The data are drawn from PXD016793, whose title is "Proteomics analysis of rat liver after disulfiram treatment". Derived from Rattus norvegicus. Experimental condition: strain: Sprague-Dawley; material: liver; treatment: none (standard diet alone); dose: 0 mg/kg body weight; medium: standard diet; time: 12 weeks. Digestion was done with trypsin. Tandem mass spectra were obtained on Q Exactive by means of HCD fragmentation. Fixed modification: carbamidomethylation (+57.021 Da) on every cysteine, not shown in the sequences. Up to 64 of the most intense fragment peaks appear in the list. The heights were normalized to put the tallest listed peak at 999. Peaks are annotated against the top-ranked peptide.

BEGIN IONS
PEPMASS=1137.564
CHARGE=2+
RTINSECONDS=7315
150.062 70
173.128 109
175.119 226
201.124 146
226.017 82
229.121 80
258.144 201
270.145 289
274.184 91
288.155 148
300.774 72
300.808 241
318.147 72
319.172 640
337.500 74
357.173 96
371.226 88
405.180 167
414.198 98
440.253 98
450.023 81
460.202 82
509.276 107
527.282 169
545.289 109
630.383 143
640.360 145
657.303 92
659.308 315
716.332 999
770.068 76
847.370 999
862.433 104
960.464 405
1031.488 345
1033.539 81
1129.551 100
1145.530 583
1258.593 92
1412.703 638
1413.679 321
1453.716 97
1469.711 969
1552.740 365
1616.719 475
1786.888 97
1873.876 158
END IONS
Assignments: 175.119 [y1+], 319.172 [y3+], 659.308 [y6+], 716.332 [y7+], 847.370 [y8+], 960.464 [y9+], 1031.488 [y10+], 1145.530 [y11+], 1412.703 [y14+], 1469.711 [y15+], 1873.876 [y19+], 201.124 [b2+], 288.155 [b3+], 545.289 [b6+], 862.433 [b9+], 270.145 [b3-H2O+], 527.282 [b6-H2O+], 640.360 [b7-H2O+], 173.128 [a2+], 258.144 [int. ISG], 318.147 [int. GIM[Oxidation]], 371.226 [int. ISGI], 405.180 [int. SGIM[Oxidation]]
Rank 1: LSSISGIM[Oxidation]GPGLNAIMGPQDGSR
Confidence: high, 99%
PTMs: oxidation on M8 | Molecular formula: C94H160N28O33S2 | Monoisotopic mass: 2273.1144 Da | Explained intensity: 71% | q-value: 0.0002 | Precursor neutral mass: 2273.113 Da